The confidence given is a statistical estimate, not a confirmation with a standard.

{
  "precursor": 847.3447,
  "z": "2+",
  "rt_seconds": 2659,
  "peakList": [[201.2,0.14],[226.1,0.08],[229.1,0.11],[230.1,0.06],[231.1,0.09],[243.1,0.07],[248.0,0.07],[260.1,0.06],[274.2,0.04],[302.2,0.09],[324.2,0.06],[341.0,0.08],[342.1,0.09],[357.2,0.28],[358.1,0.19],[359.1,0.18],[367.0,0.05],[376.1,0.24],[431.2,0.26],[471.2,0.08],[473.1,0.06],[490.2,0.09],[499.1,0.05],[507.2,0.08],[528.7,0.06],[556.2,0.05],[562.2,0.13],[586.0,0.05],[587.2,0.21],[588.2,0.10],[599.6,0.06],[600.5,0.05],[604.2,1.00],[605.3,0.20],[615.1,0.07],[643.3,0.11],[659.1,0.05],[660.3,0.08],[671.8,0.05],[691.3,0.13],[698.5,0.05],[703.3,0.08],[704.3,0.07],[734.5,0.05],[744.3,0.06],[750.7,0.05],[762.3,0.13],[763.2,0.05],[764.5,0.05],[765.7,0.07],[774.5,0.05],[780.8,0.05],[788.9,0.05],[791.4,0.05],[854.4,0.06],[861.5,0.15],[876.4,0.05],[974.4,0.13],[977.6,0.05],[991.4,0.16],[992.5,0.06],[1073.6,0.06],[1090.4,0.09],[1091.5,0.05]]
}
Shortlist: {"DNPGFEMEAVPMQND": "99%"}
Molecular formula: C70H104N18O27S2 | Calculated mass: 1692.6760 Da | Precursor error: -0.7 ppm | Explained intensity: 45% | Bonds covered: 7 of 14 | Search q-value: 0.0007 | Observed mass: 1692.675 Da | Peptide ends: one end was not made by the enzyme
Peak identities: {"y(2)": 248.0, "y(3)": 376.1, "y(4)": 507.2, "y(5)": 604.2, "y(6)": 703.3, "b(6)": 660.3, "b(7)": 791.4, "b(9)": 991.4, "b(10)": 1090.4, "y(2)-NH3": 231.1, "y(4)-NH3": 490.2, "y(5)-NH3": 587.2, "b(4)-NH3": 367.0, "b(6)-NH3": 643.3, "b(9)-NH3": 974.4, "b(10)-NH3": 1073.6, "y(5)-NH3 iso1": 588.2, "y(5) iso1": 605.3, "b(9) iso1": 992.5, "b(10) iso1": 1091.5}

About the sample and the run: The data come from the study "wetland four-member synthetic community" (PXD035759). Conditions of this sample: organism: Ruminiclostridium cellulolyticum + Desulfovibrio vulgaris + Methanospirillum hungatei + Methanosaeta concilii; strain: H10 + Hildenborough + JF-1 + GP6; material: cells (quad-culture cell pellet); medium: modified VM medium with 10 g/L cellulose. The enzyme used for digestion was trypsin. The mass spectrometer used was LTQ Orbitrap Elite, with HCD as the fragmentation method. Fragment masses are of low resolution, good to about 0.5 m/z.